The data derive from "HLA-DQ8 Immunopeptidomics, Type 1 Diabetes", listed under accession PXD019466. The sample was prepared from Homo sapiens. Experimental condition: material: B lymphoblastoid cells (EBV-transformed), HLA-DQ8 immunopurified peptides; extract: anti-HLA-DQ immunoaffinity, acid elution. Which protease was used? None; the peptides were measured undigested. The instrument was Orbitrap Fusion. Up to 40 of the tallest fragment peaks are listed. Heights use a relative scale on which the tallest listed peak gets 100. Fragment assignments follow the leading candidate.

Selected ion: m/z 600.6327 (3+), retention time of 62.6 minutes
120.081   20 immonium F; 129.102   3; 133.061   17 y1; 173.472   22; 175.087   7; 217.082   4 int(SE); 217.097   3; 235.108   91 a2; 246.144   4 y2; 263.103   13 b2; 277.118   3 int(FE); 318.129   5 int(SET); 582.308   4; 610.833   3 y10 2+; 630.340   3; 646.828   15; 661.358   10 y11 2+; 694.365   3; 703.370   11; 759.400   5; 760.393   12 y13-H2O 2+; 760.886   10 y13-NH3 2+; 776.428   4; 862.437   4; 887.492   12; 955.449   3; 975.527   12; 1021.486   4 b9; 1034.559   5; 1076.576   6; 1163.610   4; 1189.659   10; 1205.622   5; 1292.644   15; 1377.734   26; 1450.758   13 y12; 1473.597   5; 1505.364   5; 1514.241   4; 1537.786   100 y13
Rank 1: DFSETLTRAKFEELN 99%
Molecular formula: C79H122N20O28; Calculated mass: 1798.8737 Da; Intensity explained: 61%; Backbone bonds with an ion: 7 of 14; Species: Homo sapiens; Measured neutral mass: 1798.876 Da; Stretches of unproven order: D1-F2, L6-A9, K10-E13